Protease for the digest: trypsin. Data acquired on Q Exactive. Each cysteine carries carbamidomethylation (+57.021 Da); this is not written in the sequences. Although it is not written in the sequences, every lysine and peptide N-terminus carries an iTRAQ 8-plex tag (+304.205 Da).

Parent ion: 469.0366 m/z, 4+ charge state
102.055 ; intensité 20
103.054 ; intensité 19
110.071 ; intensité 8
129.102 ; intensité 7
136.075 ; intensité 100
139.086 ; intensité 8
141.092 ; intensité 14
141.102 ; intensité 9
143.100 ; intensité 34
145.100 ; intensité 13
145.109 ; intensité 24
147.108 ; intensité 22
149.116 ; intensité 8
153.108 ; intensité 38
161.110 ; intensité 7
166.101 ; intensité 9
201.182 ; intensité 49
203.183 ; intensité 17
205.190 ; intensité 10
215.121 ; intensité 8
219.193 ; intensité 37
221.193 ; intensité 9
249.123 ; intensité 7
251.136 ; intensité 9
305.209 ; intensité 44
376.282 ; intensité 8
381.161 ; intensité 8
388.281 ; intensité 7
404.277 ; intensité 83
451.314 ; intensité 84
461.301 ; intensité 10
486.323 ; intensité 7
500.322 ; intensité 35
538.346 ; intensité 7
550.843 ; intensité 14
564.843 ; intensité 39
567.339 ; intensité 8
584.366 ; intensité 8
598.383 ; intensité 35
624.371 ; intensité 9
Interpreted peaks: 451.314 is y1 +K, 598.383 is y2 +F, 404.277 is b1 +V, 567.339 is b2 +Y, 500.322 is b3 2+ +K, 564.843 is b4 2+ +E, 376.282 is a1, 102.055 is Imm-E, 136.075 is Imm-Y, 305.209 is cleaved tag
Best candidate: VYKEFFK, 0.99
Elemental formula: C70[13C]21H141N18[15N]3O20
Monoisotopic mass: 1872.1277 Da
Error: -5.6 ppm
Cleavages seen: 6 of 6
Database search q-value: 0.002
Protein: Annexin (A0A9E8JZ64)
Residues: 144-150
Protein's organism: Ctenopharyngodon idella
Observed mass: 1872.117 Da
Order not shown by the fragments: none